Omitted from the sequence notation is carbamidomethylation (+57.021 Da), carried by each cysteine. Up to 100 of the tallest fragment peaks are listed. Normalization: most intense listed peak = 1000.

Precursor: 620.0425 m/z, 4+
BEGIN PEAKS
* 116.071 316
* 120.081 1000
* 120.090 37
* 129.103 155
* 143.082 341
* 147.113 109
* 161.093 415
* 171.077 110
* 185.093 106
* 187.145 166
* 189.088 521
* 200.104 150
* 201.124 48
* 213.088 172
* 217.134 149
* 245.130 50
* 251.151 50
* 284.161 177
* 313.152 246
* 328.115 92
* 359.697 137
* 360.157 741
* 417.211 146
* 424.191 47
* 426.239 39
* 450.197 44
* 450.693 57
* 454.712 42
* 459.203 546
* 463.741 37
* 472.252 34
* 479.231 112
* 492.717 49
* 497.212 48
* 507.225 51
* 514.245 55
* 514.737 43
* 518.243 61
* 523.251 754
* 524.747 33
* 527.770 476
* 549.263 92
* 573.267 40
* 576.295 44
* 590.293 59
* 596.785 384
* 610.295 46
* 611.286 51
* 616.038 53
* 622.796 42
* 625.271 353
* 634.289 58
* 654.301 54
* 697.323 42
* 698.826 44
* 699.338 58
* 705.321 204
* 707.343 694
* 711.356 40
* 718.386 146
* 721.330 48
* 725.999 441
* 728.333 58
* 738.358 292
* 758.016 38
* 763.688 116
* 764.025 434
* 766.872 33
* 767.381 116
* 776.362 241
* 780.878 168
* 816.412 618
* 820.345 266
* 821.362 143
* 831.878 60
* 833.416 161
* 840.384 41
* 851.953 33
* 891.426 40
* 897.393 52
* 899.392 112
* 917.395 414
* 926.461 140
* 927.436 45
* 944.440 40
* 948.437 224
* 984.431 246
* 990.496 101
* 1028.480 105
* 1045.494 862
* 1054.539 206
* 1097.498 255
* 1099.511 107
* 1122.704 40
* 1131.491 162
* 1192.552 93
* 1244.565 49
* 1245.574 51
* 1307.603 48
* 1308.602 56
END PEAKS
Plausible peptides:
1) STISNSHAQPFDFPDDNQNSKK 0.99
Mass error: +6.2 ppm | Matched intensity: 45% | Bonds covered: 12 of 21 | Protein: Gap junction alpha-1 protein (GJA1, P17302) | Location: 325-346 | Species: Homo sapiens | Precursor neutral mass: 2476.141 Da | Residues the ladder does not order: S1-T2, S4-S6, H7-A8, P10-F11, N17-K21
Fragment matches: imm F at 120.081, y9 at 1045.494, y9 2+ at 523.251, internal-PFD at 360.157, b2 at 189.088, y19 3+ at 725.999, a2 at 161.093, y10 2+ at 596.785, y13 2+ at 776.362, y8 at 948.437, b3-H2O at 284.161, y7 at 833.416, y1-H2O at 129.103, y7 2+ at 417.211, y6 at 718.386, y6 2+ at 359.697, y20 3+ at 763.688, b2-H2O at 171.077, y1 at 147.113, y9-NH3 at 1028.480, y10 at 1192.552, internal-PDD at 328.115, y14-NH3 2+ at 831.878, b12-H2O 2+ at 634.289, y11 iso1 at 1308.602, y9-H2O 2+ at 514.245, y11 2+ at 654.301, internal-PFDF at 507.225, y11 at 1307.603, y9-NH3 2+ at 514.737, b9-H2O 2+ at 454.712, y14 2+ at 840.384, y16 2+ at 944.440

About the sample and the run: Species of origin: Homo sapiens. The data were collected using HCD fragmentation.